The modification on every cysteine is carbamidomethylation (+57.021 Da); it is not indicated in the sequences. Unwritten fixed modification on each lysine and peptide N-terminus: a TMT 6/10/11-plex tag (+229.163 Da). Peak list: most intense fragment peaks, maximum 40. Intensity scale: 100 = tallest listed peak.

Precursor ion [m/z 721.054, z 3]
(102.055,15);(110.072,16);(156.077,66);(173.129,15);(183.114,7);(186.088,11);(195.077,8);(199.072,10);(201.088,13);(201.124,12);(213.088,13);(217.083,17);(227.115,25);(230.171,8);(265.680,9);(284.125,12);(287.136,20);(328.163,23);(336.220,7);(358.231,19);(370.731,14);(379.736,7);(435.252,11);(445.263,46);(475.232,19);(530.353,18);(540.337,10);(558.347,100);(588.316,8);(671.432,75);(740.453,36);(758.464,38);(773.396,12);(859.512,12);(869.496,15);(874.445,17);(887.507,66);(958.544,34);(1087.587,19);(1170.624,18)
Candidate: QSIISEAETVTGQLFTAH, probability 99%
Mods: only the fixed ones
Formula: C92[13C]4H154N23[15N]O32
Monoisotopic mass: 2160.1266 Da
Explained intensity: 91%
Bond coverage: 15 of 17
Order not shown by the fragments: T9-V10, G12-Q13
Peak assignments:
* 558.35 = b3
* 671.43 = b4
* 156.08 = y1
* 887.51 = b6
* 445.26 = b2
* 758.46 = b5
* 740.45 = b5-H2O
* 958.54 = b7
* 227.12 = y2
* 328.16 = y3
* 287.14 = internal-TGQ
* 475.23 = y4
* 1087.59 = b8
* 358.23 = b1
* 1170.62 = b9-H2O
* 530.35 = a3
* 874.45 = y8
* 217.08 = internal-SE
* 110.07 = immonium H
* 173.13 = internal-SI-CO
* 102.06 = immonium E
* 869.50 = b6-H2O
* 201.09 = internal-EA
* 859.51 = a6
* 773.40 = y7
* 201.12 = internal-SI
* 186.09 = internal-GQ
* 540.34 = b3-H2O
* 199.07 = internal-SE-H2O
* 588.32 = y5
* 230.17 = cleaved tag
* 183.11 = internal-SI-H2O

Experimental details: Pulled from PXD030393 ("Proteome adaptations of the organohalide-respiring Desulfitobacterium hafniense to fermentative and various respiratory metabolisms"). Species of origin: Desulfitobacterium hafniense DCB-2. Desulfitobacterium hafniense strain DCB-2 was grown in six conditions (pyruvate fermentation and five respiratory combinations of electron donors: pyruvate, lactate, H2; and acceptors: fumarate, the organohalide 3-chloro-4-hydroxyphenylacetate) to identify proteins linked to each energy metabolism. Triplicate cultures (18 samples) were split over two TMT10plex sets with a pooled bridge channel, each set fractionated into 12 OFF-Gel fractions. Recorded for this sample: strain: DCB-2; material: cells; extract: OFF-Gel peptide fraction; fraction: 02. Enzymatic digestion was performed using trypsin. How were the spectra acquired? On Orbitrap Fusion Lumos, using HCD.